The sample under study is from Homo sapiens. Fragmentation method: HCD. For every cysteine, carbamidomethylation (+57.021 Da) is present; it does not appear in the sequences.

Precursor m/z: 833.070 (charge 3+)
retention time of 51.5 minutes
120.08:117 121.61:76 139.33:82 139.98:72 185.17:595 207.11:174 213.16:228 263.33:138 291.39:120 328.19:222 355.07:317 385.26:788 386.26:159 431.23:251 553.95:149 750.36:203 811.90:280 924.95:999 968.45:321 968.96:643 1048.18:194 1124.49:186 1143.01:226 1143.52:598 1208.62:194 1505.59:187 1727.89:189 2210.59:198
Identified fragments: 385.26 = y3 +PIR, 811.90 = y14 2+, 924.95 = y16 2+ +PE, 968.45 = y17 2+ +S, 1143.01 = y20 2+ +DSF, 213.16 = b2 +LV, 328.19 = b3 +D, 1143.52 = b11-H2O, 185.17 = a2, 120.08 = Imm-F
Candidate: LVDSFSPESQAVEENIHDDPIR [fairly confident]
Chemical formula: C107H165N29O40 | Monoisotopic mass: 2496.1769 Da | Matched intensity: 55% | Bonds covered: 6 of 21 | Source protein: T-cell receptor-associated transmembrane adapter 1 (TRAT1, Q6PIZ9) | Organism: Homo sapiens | Measured neutral mass: 2496.188 Da | Stretches of unproven order: L1-V2, S4-F5, P7-E8, S9-D19, P20-R22